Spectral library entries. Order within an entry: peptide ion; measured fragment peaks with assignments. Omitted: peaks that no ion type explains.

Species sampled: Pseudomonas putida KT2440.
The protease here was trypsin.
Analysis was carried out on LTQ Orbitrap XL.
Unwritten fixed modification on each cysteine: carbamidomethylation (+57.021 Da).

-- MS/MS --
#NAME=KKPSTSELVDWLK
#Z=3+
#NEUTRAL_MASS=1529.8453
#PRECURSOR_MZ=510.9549
mz,Abundance,label
129.1019,81,b2²⁺
130.0862,14,y1-NH3
147.1126,44,y1
159.0910,46,immonium W
217.0809,8,internal SE
260.1961,17,y2
302.1117,10,internal DW
379.7047,4,b7²⁺
401.1815,15,internal VDW
446.2749,37,y3
561.3019,80,y4
660.3685,100,y5
758.4013,24,b7
773.4526,59,y6
902.4927,14,y7
Estimated probability: 0.99

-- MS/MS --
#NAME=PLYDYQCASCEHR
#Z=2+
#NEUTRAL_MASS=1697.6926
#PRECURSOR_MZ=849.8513
mz,Abundance,label
175.1187,26,y1
183.1487,100,a2
211.1435,96,b2
312.1767,49,y2
374.2063,18,b3
489.2344,61,b4
601.2543,5,y4
605.7406,5,y9²⁺
688.2785,32,y5
744.7804,43,y11²⁺
759.3139,26,y6
919.3489,85,y7
1047.3981,45,y8
1210.4651,55,y9
1325.4967,51,y10
1488.5522,53,y11
Estimated probability: 0.99

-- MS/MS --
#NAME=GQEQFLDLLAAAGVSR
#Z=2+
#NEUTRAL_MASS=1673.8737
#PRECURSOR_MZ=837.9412
mz,Abundance,label
120.0805,20,immonium F
175.1189,8,y1
186.0868,49,b2
315.1299,18,b3
418.2405,27,y4
489.2795,20,y5
560.3183,48,y6
631.3539,93,y7
744.4345,67,y8
857.5190,33,y9
972.5469,100,y10
1085.6333,80,y11
1232.7085,60,y12
Estimated probability: 0.99